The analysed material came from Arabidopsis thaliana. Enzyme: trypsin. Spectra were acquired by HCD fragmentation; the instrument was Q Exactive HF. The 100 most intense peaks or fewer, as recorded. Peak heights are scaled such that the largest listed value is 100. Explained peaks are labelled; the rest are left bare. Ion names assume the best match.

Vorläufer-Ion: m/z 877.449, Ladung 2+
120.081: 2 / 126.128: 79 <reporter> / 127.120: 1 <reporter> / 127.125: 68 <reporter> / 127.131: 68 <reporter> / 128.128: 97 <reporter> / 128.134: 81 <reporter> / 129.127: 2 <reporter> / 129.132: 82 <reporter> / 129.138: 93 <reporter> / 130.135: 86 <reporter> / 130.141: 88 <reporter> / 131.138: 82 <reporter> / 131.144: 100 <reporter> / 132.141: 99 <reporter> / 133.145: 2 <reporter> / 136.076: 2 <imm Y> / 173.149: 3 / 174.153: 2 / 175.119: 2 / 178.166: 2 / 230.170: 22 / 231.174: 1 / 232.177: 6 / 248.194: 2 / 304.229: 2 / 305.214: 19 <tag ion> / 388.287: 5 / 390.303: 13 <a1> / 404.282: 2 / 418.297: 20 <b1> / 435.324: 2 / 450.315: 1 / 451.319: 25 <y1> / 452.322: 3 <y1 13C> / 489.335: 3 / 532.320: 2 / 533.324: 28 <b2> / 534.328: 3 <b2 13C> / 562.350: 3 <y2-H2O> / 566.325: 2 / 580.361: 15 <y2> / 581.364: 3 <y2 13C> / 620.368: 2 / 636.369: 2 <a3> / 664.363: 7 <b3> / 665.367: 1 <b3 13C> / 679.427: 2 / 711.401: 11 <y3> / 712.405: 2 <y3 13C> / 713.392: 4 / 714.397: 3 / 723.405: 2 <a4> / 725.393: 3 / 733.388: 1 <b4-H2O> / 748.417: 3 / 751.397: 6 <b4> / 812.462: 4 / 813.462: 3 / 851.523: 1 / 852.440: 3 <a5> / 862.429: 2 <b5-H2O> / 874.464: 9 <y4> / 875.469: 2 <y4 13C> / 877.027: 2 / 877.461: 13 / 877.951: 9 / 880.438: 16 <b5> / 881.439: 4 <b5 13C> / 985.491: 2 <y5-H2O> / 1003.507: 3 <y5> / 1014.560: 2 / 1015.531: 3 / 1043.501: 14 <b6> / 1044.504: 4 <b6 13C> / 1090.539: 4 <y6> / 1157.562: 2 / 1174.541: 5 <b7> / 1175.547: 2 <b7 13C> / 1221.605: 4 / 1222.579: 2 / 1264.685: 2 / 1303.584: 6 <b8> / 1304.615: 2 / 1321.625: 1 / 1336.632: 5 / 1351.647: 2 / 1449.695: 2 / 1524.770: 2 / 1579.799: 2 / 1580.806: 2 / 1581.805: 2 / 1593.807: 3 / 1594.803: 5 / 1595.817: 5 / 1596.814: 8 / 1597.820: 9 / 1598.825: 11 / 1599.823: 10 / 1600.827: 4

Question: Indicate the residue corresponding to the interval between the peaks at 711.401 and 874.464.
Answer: Measured gap 163.063 versus residue mass 163.063: a match to tyrosine (Y).

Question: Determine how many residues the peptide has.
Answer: 9 residues long.

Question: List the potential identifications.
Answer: [+304.2071]-IDMSEYMEK[+304.2071] (0.90)

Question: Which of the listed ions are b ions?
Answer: b1, b2, b3, b4, b5, b6, b7 and b8.

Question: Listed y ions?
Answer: y1, y2, y3, y4, y5 and y6.